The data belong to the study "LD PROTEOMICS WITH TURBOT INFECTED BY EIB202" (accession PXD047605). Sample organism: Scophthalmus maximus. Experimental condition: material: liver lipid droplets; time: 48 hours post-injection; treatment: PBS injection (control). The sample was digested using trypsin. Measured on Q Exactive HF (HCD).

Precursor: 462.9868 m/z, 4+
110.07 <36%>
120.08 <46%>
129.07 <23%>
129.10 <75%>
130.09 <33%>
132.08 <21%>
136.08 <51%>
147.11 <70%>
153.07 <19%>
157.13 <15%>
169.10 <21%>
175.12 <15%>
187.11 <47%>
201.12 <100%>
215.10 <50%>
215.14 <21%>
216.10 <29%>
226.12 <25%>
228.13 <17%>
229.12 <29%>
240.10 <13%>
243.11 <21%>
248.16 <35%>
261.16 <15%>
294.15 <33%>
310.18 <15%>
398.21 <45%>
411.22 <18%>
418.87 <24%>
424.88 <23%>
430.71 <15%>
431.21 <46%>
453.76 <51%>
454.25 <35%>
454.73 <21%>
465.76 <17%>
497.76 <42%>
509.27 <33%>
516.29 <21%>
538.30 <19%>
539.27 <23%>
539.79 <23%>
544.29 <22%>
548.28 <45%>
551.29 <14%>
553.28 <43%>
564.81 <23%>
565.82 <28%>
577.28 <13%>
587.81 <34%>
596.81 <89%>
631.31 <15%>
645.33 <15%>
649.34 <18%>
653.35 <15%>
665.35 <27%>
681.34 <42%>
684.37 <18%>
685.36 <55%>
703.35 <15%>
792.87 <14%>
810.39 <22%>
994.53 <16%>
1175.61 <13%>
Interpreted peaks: {"147.11": "y1 +K", "294.15": "y2 +M[+15.9949]", "431.21": "y3 +H", "544.29": "y4 +I", "681.34": "y5 +H", "810.39": "y6 +E", "497.76": "y8^2 +AI", "548.28": "y9^2 +T", "596.81": "y10^2 +P", "398.21": "y10^3", "215.10": "b2 +VD", "129.10": "y1-H2O", "130.09": "y1-NH3", "465.76": "y8-CH4SO^2", "539.27": "y9-H2O^2", "564.81": "y10-CH4SO^2", "587.81": "y10-H2O^2", "310.18": "b3-H2O", "411.22": "b4-H2O", "187.11": "a2", "110.07": "imm H"}
ID: VDLTNNPTAIEHIHM[+15.9949]K (firm)
Modified residues: oxidation on M15
Elemental formula: C79H129N23O26S
Precursor mass error: -1.0 ppm
Intensity explained: 43%
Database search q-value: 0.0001
Order not shown by the fragments: V1-D2, L3-N6, A9-I10